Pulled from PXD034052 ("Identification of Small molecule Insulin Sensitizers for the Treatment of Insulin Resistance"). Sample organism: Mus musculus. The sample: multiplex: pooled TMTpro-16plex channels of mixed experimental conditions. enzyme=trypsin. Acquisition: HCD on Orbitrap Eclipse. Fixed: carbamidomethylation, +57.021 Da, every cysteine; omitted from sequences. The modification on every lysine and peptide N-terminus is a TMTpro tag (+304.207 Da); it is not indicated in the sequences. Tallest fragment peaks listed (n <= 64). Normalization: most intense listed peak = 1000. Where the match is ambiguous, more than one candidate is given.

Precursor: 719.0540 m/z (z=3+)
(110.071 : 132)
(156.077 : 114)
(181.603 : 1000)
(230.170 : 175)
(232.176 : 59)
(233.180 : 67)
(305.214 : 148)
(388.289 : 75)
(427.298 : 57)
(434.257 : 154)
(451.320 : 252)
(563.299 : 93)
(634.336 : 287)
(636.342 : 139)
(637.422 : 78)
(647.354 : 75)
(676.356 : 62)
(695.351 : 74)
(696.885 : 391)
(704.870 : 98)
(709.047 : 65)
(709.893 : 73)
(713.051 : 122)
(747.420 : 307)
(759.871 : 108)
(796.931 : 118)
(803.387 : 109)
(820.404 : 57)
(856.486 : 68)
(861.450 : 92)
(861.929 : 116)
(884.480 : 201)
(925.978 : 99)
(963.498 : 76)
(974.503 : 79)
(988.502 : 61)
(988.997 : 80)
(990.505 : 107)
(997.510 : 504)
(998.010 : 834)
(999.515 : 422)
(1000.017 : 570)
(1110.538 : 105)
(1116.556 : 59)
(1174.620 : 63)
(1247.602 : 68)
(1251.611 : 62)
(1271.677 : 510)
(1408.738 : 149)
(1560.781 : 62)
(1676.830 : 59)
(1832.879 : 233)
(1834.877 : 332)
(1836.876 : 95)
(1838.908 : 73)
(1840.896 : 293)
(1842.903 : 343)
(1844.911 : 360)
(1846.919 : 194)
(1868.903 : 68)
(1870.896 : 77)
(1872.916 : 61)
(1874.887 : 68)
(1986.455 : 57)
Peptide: EEAIHPSLGEESVK + a sodium ion in place of a proton (+21.982 Da) (site open) - 90%
Organism: Mus musculus
Precursor neutral mass: 2154.140 Da
Fragment ions: 1271.677: y9; 747.420: b4; 634.336: b3; 451.320: y1; 884.480: b5; 434.257: b1; 1408.738: y10; 305.214: whole tag; 636.342: y9++; 110.071: imm(H); 713.051: precursor-H2O+++; 796.931: y12++; 803.387: b12++; 759.871: b11++; 704.870: y10++; 563.299: b2; 861.450: y13++; 974.503: y6; 637.422: y3; 695.351: b10++; 856.486: a5; 1174.620: y8